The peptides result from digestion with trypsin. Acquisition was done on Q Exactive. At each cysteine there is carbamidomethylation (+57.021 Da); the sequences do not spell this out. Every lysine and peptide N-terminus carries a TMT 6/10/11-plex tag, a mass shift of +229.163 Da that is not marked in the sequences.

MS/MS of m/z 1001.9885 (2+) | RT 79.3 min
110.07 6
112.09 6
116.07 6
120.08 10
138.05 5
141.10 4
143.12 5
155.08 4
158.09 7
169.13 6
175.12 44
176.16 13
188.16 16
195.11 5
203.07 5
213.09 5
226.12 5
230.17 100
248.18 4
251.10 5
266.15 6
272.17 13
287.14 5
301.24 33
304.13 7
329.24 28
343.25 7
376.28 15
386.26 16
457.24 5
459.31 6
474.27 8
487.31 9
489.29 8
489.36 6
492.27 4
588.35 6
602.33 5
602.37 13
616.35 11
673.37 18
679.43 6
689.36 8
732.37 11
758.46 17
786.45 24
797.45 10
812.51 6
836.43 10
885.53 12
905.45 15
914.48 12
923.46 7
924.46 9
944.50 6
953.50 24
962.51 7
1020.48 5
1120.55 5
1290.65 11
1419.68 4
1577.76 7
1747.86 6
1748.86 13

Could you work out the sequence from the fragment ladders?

Given a precursor m/z of 1001.9885 and a charge of 2+, the neutral mass equals 2001.962 Da.

For the y series, read from the C-terminus and start from water plus a proton (19.018):
y1 175.12: +156.10 = R
y? 474.27: +299.15 = a gap consistent with L/I + W
y? 602.33: +128.06 = Q
y? 689.36: +87.03 = S
y? 836.43: +147.07 = F
Taking the last y ion from MH+ leaves 1166.54 = residues left unassigned

Series: b; read from: N-terminus; start: a proton (1.007):
b1 329.24: +328.23 = V with the terminal +229.16
b2 386.26: +57.02 = G
b3 487.31: +101.05 = T
b4 616.35: +129.04 = E
b5 673.37: +57.02 = G
b6 786.45: +113.08 = L/I
b7 885.53: +99.08 = V

Across the two ladders, b 885.53 to the complement of y 836.43: 282.02 = residues left unassigned

These steps get as far as VGTEGLV[282.02]FSQ[299.15]R, leaving the gaps open. Each L may be isoleucine.

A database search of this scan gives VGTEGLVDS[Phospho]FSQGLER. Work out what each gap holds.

DS[Phospho] accounts for the 282.02 gap (calc. 282.025).
GLE accounts for the 299.15 gap (calc. 299.148).
Peptide mass: 2001.961 Da (calculated).

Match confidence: 0.99
Assigned peaks: 112.09 imm. R-NH3, 120.08 imm. F, 158.09 y1-NH3, 175.12 y1, 230.17 tag ion, 287.14 y2-NH3, 301.24 a1, 329.24 b1, 386.26 b2, 457.24 y4-NH3, 459.31 a3, 474.27 y4, 487.31 b3, 588.35 a4, 602.33 y5, 616.35 b4, 673.37 b5, 689.36 y6, 758.46 a6, 786.45 b6, 836.43 y7, 885.53 b7, 905.45 y8-H3PO4, 1020.48 y9-H3PO4